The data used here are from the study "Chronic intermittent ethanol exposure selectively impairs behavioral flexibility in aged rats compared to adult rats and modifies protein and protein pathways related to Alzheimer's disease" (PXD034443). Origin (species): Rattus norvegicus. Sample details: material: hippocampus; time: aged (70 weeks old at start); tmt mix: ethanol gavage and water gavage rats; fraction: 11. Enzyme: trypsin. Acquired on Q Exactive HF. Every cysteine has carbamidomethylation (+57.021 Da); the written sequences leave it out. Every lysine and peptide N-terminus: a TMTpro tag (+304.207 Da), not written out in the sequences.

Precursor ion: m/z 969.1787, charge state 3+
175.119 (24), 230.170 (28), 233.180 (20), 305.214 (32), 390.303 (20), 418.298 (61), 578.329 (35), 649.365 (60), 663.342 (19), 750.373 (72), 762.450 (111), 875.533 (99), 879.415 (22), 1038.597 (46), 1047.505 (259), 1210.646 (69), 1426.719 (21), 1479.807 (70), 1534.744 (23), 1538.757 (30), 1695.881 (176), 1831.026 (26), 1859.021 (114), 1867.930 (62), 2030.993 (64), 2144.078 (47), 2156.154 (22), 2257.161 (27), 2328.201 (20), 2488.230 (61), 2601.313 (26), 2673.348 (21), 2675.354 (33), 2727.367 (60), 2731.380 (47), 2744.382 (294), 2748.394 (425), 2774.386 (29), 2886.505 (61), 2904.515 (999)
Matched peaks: [(175.119, "y1"), (663.342, "y7"), (750.373, "y8"), (879.415, "y9"), (1047.505, "y11"), (1479.807, "y12"), (1695.881, "y14"), (1867.930, "y16"), (2030.993, "y17"), (2144.078, "y18"), (2257.161, "y19"), (2328.201, "y20"), (2488.230, "y21"), (418.298, "b1"), (578.329, "b2"), (649.365, "b3"), (762.450, "b4"), (875.533, "b5"), (1038.597, "b6"), (1210.646, "b8"), (1426.719, "b10"), (1859.021, "b11"), (2156.154, "b14"), (390.303, "a1"), (1831.026, "a11"), (305.214, "cleaved tag")]
Candidate peptides:
  LCALLYGDSEKPAESGGSVTSR, probability 99%
Modified residues: only the fixed ones
Mass error: -0.2 ppm
Bonds covered: 13 of 21
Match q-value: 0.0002
Taxon: Rattus norvegicus
Neutral mass: 2904.514 Da
Order taken from the database: G7-D8, S9-E10, P12-A13, G16-S21